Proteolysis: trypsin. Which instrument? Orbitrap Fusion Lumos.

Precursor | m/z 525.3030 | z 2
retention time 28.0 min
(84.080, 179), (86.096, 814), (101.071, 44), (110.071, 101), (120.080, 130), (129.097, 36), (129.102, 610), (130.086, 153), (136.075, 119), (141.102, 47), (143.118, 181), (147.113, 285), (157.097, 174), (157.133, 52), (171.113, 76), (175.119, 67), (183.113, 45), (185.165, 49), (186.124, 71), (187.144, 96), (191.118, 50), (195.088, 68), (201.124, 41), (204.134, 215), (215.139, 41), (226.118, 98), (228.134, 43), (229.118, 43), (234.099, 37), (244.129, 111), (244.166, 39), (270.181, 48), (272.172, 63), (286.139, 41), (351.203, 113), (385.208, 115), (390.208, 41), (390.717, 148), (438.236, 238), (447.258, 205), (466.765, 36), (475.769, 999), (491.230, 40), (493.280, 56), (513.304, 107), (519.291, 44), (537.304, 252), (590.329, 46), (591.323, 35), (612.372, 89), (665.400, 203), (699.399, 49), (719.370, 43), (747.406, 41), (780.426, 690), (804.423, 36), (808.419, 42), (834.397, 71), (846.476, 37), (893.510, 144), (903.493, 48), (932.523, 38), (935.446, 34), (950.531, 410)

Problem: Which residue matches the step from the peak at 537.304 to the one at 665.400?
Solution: Measured gap 128.096 versus residue mass 128.095: a match to lysine (K).

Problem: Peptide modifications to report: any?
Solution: Modifications to report: none.

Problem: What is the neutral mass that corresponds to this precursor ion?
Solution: First m/z − 1.00728, then × 2: 1048.591 Da.

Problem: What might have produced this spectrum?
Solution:
#1 VGIDKVSFGK | confident, 99%

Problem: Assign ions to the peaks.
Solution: 84.080 immonium K-NH3, 86.096 immonium L/I, 120.080 immonium F, 129.102 a_2, 130.086 y_1-NH3, 143.118 internal GI-CO, 147.113 y_1, 157.097 b_2, 171.113 internal GI, 186.124 y_2-H2O, 201.124 internal ID-CO, 204.134 y_2, 229.118 internal ID, 244.129 internal DK, 270.181 b_3, 286.139 internal GID, 351.203 y_3, 385.208 b_4, 390.717 y_7++, 438.236 y_4, 447.258 y_8++, 466.765 y_9-H2O++, 475.769 y_9++, 513.304 b_5, 519.291 y_5-H2O, 537.304 y_5, 612.372 b_6, 665.400 y_6, 699.399 b_7, 780.426 y_7, 846.476 b_8, 893.510 y_8, 903.493 b_9, 932.523 y_9-H2O, 950.531 y_9
Another precursor seems to contribute: LTDEAQFPK (2+), giving 215.139 b_2, 244.166 y_2, 590.329 y_5, 719.370 y_6, 834.397 y_7, 935.446 y_8